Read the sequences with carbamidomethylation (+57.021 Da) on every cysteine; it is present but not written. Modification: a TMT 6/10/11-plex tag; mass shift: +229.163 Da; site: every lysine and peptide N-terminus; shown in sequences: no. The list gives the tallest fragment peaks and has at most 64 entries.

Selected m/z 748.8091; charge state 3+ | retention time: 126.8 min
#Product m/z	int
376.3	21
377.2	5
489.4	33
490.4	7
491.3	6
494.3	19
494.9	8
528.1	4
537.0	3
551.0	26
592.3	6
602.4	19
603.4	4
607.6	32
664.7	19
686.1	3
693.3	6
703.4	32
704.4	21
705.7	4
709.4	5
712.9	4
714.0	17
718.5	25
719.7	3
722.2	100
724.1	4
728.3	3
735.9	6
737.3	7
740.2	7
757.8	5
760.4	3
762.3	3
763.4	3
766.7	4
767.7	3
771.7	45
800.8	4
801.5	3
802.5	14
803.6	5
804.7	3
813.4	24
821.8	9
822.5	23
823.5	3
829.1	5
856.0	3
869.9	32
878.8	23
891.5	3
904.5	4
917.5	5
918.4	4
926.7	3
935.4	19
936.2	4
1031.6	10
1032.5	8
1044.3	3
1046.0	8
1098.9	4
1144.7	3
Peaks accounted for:
722.2 b9++
771.7 b10++
489.4 y2
607.6 b7++
703.4 y4
551.0 b6++
813.4 b11-H2O++ or b11-NH3++
878.8 b12++
822.5 b11++
376.3 y1
664.7 b8++
494.3 b5++
602.4 y3
935.4 b13++
802.5 y5
1031.6 y7
1032.5 y7 M+1
490.4 y2 M+1
377.2 y1 M+1
917.5 y6
803.6 y5 M+1
603.4 y3 M+1
1144.7 y8
Best candidate: KGTIEILNDVTLIK
Conf.: 0.99
Also possible: -
Modified residues: only the fixed ones | Error: -0.8 ppm | Matched intensity: 66% | Backbone bonds with an ion: 9 of 13 | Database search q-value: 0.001 | Protein: 60S acidic ribosomal protein P0 (PAPYR_723, A0ABQ8UW67) | Species: Paratrimastix pyriformis | Neutral mass: 2243.405 Da

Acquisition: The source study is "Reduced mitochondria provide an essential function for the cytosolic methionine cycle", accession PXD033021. The sample analysed here came from Paratrimastix pyriformis. Sample conditions: material: cells; tmt channels: differential centrifugation subcellular fractions (LOPIT). The proteins had been digested by trypsin. Tandem mass spectra were obtained on Orbitrap Fusion by means of CID fragmentation. Fragment m/z values are accurate only to about 0.5.